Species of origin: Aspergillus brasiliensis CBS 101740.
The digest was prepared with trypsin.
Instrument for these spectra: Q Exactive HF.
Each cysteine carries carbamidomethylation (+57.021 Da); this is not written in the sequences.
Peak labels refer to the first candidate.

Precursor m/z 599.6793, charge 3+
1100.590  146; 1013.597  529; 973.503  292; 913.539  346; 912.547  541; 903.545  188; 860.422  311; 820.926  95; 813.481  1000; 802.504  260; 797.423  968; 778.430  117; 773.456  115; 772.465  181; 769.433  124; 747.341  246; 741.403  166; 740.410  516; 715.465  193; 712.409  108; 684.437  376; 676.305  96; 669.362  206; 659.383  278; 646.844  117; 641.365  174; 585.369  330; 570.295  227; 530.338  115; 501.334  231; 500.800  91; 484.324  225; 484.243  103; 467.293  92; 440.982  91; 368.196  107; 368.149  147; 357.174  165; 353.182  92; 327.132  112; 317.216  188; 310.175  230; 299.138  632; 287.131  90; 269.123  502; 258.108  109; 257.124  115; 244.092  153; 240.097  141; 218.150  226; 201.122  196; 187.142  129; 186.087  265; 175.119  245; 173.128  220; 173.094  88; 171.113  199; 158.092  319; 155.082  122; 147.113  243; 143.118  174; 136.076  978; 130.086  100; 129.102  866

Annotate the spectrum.
147.113: y1
218.150: y2
317.216: y3
501.334: y5
715.465: y7
802.504: y8
903.545: y9
500.800: y10^2
171.113: b2
570.295: b5
669.362: b6
740.410: b7
797.423: b8
129.102: y1-H2O
130.086: y1-NH3
201.122: y2-NH3
143.118: a2
641.365: a6
712.409: a7
357.174: EVAG internal

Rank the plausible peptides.
VANREVAGPTSTLALVAK
Estimated confidence: very strong, 99%